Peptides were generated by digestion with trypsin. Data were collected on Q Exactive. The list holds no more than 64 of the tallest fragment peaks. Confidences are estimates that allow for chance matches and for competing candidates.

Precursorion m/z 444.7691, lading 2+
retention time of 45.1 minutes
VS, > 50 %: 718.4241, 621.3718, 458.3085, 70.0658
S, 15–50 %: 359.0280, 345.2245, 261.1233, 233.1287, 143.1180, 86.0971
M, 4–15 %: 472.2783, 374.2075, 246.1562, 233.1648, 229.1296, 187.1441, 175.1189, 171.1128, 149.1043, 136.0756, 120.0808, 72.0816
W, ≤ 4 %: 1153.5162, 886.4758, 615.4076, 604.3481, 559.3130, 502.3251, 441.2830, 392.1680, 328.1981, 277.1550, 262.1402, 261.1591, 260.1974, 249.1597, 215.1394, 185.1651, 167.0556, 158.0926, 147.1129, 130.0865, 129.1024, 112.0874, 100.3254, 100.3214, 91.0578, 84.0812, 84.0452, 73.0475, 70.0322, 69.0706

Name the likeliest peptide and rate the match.
GIPYIVAR [very high, 99%]

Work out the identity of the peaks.
70.0658  immonium P
72.0816  immonium V
86.0971  immonium L/I
112.0874  immonium R-NH3
136.0756  immonium Y
143.1180  a2
158.0926  y1-NH3
171.1128  b2
175.1189  y1
229.1296  y2-NH3
233.1287  internal PY-CO
246.1562  y2
249.1597  internal YI-CO
261.1233  internal PY
277.1550  internal YI
328.1981  y3-NH3
345.2245  y3
374.2075  internal IPY
441.2830  y4-NH3
458.3085  y4
604.3481  y5-NH3
621.3718  y5
718.4241  y6